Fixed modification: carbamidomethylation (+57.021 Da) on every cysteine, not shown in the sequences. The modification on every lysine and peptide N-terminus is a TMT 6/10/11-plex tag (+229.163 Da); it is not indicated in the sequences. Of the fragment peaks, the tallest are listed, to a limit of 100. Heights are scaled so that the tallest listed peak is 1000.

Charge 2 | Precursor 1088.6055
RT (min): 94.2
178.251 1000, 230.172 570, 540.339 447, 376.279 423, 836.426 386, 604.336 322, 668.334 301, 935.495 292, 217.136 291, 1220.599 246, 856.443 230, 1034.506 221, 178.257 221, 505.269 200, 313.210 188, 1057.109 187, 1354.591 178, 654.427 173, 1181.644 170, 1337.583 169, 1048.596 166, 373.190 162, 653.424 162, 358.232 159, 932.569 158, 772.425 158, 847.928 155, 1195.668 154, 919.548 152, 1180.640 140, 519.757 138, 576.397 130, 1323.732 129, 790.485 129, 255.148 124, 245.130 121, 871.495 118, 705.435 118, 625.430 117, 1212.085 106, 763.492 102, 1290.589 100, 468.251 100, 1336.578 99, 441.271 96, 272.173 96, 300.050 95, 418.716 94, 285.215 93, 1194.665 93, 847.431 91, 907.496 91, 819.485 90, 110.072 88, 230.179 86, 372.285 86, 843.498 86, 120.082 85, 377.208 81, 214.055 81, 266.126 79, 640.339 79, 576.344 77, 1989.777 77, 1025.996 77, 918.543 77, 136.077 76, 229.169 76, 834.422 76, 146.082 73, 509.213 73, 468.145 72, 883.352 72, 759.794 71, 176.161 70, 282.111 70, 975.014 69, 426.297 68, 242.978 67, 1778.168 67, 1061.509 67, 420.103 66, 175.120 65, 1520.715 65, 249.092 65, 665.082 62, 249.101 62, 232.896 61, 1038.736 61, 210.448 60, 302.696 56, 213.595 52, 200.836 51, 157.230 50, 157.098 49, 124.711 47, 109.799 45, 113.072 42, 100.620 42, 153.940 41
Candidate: M[Oxidation]INLHQFDLNESIK (90%)
Elemental formula: C91[13C]8H160N22[15N]2O28S
Calculated monoisotopic mass: 2175.1764 Da
Share of listed intensity explained: 26%
Protein: Methyl-accepting chemotaxis sensory transducer (Dhaf_4393, B8FVJ6)
Stretches of unproven order: I2-N3, L4-Q6, F7-D8, S12-I13
Explained peaks:
230.172 → whole tag
540.339 → b3-CH4SO
376.279 → y1
604.336 → b3
1181.644 → b8-CH4SO isotope
653.424 → b4-CH4SO
932.569 → y6
1180.640 → b8-CH4SO
576.397 → y3
790.485 → b5-CH4SO
705.435 → y4
1194.665 → y8
819.485 → y5
110.072 → immonium H
120.082 → immonium F
377.208 → b1
576.344 → a3
918.543 → b6-CH4SO
426.297 → b2-CH4SO

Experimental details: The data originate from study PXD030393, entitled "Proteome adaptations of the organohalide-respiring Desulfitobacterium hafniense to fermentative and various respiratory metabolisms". The biological material was derived from Desulfitobacterium hafniense DCB-2. Conditions of this sample: strain: DCB-2; material: cells; extract: OFF-Gel peptide fraction; fraction: 05. The enzyme used for digestion was trypsin. MS instrument: Orbitrap Fusion Lumos | fragmentation: HCD.